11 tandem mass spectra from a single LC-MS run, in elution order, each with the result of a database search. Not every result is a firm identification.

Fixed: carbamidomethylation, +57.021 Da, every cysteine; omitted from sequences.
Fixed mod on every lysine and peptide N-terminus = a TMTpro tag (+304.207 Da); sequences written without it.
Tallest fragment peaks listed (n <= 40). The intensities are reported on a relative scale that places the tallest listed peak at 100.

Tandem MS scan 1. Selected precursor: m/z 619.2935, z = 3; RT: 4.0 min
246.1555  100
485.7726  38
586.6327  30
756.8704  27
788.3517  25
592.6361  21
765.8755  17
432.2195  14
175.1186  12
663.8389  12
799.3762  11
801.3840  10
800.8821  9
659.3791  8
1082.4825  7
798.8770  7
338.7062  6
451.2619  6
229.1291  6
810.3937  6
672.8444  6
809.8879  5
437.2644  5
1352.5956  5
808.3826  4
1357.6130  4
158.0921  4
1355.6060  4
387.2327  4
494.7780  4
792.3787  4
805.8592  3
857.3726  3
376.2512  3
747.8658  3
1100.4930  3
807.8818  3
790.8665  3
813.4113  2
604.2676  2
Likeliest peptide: AGSRPQS(+79.97)PSGDADAR
Confidence: secure, 99%
Ions assigned:
246.1555,y2
485.7726,b7-H3PO4++
586.6327,parent-H3PO4+++
756.8704,b13-H3PO4++
788.3517,y8
432.2195,y4
175.1186,y1
663.8389,b11-H3PO4++
659.3791,b4-NH3
1082.4825,y11-H3PO4
338.7062,b4++
451.2619,b6++
229.1291,y2-NH3
158.0921,y1-NH3
387.2327,b5++
805.8592,b13++
857.3726,y9-H3PO4
376.2512,b1
604.2676,y6

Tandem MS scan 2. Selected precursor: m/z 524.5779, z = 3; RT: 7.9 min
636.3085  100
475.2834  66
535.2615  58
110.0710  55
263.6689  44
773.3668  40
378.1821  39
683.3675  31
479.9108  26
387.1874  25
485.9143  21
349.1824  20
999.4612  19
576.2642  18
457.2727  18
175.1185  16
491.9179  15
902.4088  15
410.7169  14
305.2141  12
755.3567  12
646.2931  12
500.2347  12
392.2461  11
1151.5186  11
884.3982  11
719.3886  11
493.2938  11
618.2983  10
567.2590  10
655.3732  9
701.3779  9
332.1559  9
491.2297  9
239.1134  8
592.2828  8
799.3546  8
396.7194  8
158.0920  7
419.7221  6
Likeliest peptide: ST(+79.97)PEHTWSSR
Confidence: secure, 98%
Ions assigned:
636.3085,y5
475.2834,b2-H3PO4
535.2615,y4
110.0710,immonium H
773.3668,y6
378.1821,y6-H2O++
387.1874,y6++
349.1824,y3
999.4612,y8
175.1185,y1
491.9179,parent-H3PO4+++
902.4088,y7
305.2141,cleaved tag
755.3567,y6-H2O
500.2347,y8++
392.2461,b1
884.3982,y7-H2O
618.2983,y5-H2O
701.3779,b4-H3PO4
332.1559,y3-NH3
491.2297,y8-H2O++
239.1134,int(HT)
799.3546,b4
158.0920,y1-NH3
419.7221,b5-H3PO4++

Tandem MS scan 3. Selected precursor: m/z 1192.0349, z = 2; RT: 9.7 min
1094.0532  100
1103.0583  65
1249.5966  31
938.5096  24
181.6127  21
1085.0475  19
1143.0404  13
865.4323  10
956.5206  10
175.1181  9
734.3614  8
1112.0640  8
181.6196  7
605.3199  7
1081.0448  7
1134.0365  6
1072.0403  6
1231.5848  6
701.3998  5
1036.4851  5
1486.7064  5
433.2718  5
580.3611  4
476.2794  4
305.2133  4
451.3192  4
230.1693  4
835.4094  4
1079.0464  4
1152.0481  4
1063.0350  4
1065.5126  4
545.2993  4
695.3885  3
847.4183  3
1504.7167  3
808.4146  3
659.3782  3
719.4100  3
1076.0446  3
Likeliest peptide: GNS(+79.97)RPGT(+79.97)PSAEGGSTSSTLR
Confidence: favoured, 80%
Also possible: GNS(+79.97)RPGTPS(+79.97)AEGGSTSSTLR (outside chance, 10%)
Same sequence; the site is what is uncertain.
Ions assigned (first sequence):
1249.5966,y13
1143.0404,parent-H3PO4++
865.4323,y9
175.1181,y1
734.3614,y7-NH3
1231.5848,y13-H2O
701.3998,b4-H3PO4
1036.4851,b7-H3PO4
1486.7064,y16-H3PO4
476.2794,b2
305.2133,cleaved tag
1065.5126,y11
545.2993,b3-H3PO4
847.4183,y9-H2O
808.4146,y8

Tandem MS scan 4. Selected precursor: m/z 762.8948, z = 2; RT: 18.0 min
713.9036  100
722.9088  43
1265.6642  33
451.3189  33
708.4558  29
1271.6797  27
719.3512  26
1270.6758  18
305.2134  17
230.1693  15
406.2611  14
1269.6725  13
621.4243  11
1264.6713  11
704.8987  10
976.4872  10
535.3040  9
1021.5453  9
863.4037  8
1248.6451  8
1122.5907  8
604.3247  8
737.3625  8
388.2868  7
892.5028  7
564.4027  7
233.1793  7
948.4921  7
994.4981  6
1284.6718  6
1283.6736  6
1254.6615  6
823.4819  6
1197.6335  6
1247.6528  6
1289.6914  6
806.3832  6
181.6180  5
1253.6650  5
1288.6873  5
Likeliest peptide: TES(+79.97)DSGLK
Confidence: secure, 98%
Ions assigned:
713.9036,parent-H3PO4++
451.3189,y1
708.4558,y4
719.3512,b4-H3PO4
305.2134,cleaved tag
406.2611,b1
621.4243,y3
976.4872,b7-H3PO4
535.3040,b2
1021.5453,y7-H3PO4
863.4037,b6-H3PO4
604.3247,b3-H3PO4
892.5028,y6-H3PO4
564.4027,y2
823.4819,y5
806.3832,b5-H3PO4

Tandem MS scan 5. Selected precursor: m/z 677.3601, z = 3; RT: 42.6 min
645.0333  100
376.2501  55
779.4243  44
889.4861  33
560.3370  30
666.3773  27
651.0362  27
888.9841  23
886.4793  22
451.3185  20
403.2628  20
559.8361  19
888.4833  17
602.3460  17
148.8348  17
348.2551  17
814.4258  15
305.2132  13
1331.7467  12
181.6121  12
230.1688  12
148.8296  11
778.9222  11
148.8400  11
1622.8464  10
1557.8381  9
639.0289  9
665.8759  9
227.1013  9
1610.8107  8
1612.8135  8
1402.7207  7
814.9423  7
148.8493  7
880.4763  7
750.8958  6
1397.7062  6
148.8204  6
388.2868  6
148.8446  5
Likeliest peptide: APEPDLMS(+79.97)PTRK
Confidence: probable, 90%
Ions assigned:
376.2501,b1
451.3185,y1
403.2628,y4++
559.8361,y7-H3PO4++
602.3460,b3
348.2551,a1
814.4258,b5
305.2132,cleaved tag
778.9222,y11-H3PO4++
665.8759,y9-H3PO4++

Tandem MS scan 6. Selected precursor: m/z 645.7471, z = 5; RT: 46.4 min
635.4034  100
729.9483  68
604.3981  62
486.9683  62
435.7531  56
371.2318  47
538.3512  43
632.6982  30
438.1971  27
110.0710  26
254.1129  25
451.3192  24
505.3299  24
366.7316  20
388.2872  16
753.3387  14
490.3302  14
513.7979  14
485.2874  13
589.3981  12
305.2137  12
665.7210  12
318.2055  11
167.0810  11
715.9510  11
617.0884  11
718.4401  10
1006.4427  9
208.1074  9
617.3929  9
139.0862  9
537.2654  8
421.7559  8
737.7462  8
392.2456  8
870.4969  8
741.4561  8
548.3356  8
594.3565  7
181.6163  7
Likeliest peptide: SLVHEVGKPPQDVTDDS(+79.97)PPSK
Confidence: favoured, 80%
Also possible: SLVHEVGKPPQDVT(+79.97)DDSPPSK (outside chance, 15%)
Same sequence; the site is what is uncertain.
Ions assigned (first sequence):
635.4034,y3
729.9483,b8++
604.3981,b3
486.9683,b8+++
435.7531,b5++
371.2318,b4++
538.3512,y2
632.6982,b12+++
438.1971,int(PPQD)
110.0710,immonium H
451.3192,y1
505.3299,b2
366.7316,y4++
490.3302,int(GK)
513.7979,b7++
485.2874,b6++
589.3981,int(VGK)
305.2137,cleaved tag
665.7210,b13+++
318.2055,y3++
718.4401,int(EVGK)
617.3929,y3-H2O
537.2654,int(PPQDV)
737.7462,b15+++
392.2456,b1
870.4969,b5
741.4561,b4
594.3565,b11+++

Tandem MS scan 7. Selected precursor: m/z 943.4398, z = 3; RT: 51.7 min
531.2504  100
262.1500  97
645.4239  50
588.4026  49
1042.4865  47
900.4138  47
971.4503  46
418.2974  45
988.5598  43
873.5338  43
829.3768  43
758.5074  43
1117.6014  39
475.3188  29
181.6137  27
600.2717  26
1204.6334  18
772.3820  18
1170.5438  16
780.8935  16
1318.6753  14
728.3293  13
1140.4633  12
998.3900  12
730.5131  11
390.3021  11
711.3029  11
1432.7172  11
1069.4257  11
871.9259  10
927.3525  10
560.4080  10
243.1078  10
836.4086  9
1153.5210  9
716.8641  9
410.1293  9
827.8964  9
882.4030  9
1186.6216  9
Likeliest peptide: LGLGLDDESNNQQAAATQS(+79.97)PGDSR
Confidence: secure, 99%
Ions assigned:
531.2504,y5
262.1500,y2
645.4239,b4
588.4026,b3
1042.4865,y11-H3PO4
900.4138,y9-H3PO4
971.4503,y10-H3PO4
418.2974,b1
988.5598,b7
873.5338,b6
829.3768,y8-H3PO4
758.5074,b5
1117.6014,b8
475.3188,b2
600.2717,y6-H3PO4
1204.6334,b9
1170.5438,y12-H3PO4
1318.6753,b10
728.3293,y7-H3PO4
1140.4633,y11
998.3900,y9
730.5131,a5
390.3021,a1
1432.7172,b11
1069.4257,y10
927.3525,y8
560.4080,a3
243.1078,int(NQ)
1186.6216,b9-H2O

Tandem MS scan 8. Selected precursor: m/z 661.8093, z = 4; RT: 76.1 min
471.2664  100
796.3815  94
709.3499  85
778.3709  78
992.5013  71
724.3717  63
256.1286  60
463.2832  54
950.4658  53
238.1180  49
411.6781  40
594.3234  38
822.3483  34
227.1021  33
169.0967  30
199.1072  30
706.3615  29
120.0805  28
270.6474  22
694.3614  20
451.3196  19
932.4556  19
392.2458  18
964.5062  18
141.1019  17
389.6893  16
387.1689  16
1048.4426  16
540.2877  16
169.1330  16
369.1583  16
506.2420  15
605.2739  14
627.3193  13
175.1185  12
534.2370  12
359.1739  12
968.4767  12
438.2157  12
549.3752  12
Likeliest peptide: SAMDSPVPASMFAPEPSS(+79.97)PGAAR
Confidence: secure, 99%
Ions assigned:
471.2664,y5
796.3815,b5
709.3499,b4
778.3709,b5-H2O
992.5013,b7
724.3717,y8-H3PO4
256.1286,int(PAS)
463.2832,b2
950.4658,y10-H3PO4
238.1180,int(PAS-H2O)
411.6781,y8++
594.3234,b3
822.3483,y8
227.1021,int(PE)
169.0967,int(PA)
199.1072,int(PE-CO)
120.0805,immonium F
270.6474,y6-H3PO4++
392.2458,b1
964.5062,a7
141.1019,int(PA-CO)
387.1689,int(PASM)
1048.4426,y10
540.2877,y6-H3PO4
605.2739,int(PASMFA)
627.3193,y7-H3PO4
175.1185,y1
534.2370,int(PASMF)

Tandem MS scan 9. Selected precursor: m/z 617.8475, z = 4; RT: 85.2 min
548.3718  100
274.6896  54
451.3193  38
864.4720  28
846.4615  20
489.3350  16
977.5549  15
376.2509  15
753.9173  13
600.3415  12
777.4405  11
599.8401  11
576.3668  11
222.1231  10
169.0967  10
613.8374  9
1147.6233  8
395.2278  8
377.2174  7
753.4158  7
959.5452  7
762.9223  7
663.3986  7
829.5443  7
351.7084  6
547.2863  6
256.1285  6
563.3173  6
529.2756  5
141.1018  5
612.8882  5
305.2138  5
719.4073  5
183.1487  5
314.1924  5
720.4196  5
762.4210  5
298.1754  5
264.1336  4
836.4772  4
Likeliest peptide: ALSSGGSITSPPLS(+79.97)PALPK
Confidence: uncertain, 55%
Also possible: ALSSGGSITS(+79.97)PPLSPALPK (uncertain, 40%)
Same sequence; the site is what is uncertain.
Ions assigned (first sequence):
548.3718,y2
274.6896,y2++
451.3193,y1
864.4720,b7
846.4615,y13++
489.3350,b2
977.5549,b8
376.2509,b1
777.4405,b6
576.3668,b3
169.0967,int(PA)
1147.6233,b10-H2O
395.2278,int(SPPL)
959.5452,b8-H2O
663.3986,b4
829.5443,y5
141.1018,int(PA-CO)
305.2138,cleaved tag
720.4196,b5
836.4772,a7

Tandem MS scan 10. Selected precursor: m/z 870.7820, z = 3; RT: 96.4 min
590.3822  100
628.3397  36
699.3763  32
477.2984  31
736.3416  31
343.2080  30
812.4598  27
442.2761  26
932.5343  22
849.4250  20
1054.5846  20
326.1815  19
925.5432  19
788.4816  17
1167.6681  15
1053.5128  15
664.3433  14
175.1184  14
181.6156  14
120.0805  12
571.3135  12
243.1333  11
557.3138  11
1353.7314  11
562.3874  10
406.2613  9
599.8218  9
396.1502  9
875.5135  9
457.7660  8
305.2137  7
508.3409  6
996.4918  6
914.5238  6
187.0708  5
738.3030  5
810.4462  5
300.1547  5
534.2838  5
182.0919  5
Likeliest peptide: TALPTSGSS(+79.97)AGELELLAGEVPAR
Confidence: uncertain, 55%
Also possible: TALPTSGS(+79.97)SAGELELLAGEVPAR (uncertain, 40%)
Same sequence; the site is what is uncertain.
Ions assigned (first sequence):
590.3822,b3
628.3397,y6
699.3763,y7
477.2984,b2
343.2080,y3
812.4598,y8
442.2761,y4
932.5343,b7
1054.5846,y10
326.1815,y3-NH3
925.5432,y9
788.4816,b5
1167.6681,y11
175.1184,y1
571.3135,y5
243.1333,int(EL)
1353.7314,y13
562.3874,a3
406.2613,b1
875.5135,b6
305.2137,cleaved tag
914.5238,b7-H2O
187.0708,int(GE)
300.1547,int(GEL)

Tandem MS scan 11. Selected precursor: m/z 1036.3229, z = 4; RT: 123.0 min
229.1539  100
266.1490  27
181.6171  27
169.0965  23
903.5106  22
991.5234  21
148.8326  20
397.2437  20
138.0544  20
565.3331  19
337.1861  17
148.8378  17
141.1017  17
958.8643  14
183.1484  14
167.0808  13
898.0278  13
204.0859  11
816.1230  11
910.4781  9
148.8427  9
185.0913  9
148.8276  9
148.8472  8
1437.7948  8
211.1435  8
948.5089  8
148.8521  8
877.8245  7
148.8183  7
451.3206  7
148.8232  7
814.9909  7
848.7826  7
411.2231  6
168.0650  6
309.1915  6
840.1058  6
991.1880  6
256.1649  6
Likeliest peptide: LEQLDHRKPS(+79.97)PAQAAETPALELPLPSVPAPAPL
Confidence: favoured, 70%
Also possible: LEQLDHRKPSPAQAAET(+79.97)PALELPLPSVPAPAPL (outside chance, 10%); LEQLDHRKPSPAQAAETPALELPLPS(+79.97)VPAPAPL (outside chance, 5%)
Same sequence; the site is what is uncertain.
Ions assigned (first sequence):
229.1539,y2
266.1490,int(PAP)
903.5106,b5
397.2437,y4
565.3331,y6
337.1861,int(PAPA)
898.0278,b10-H3PO4++
910.4781,b19+++
211.1435,y2-H2O
814.9909,b8++
411.2231,int(PALE)
991.1880,b21+++

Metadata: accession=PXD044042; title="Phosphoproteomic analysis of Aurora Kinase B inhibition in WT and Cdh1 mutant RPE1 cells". The sample analysed here came from Homo sapiens. Urea lysis, reduction/alkylation, LysC/trypsin digestion, TMT16 labelling, pooling, Fe-NTA phosphopeptide enrichment, StageTip desalting; hrMS2 on Orbitrap Eclipse (flow-through fractionated by basic reverse phase for RTS-SPS-MS3). Enzyme used for proteolysis: trypsin. Spectra were recorded on Orbitrap Eclipse using HCD fragmentation.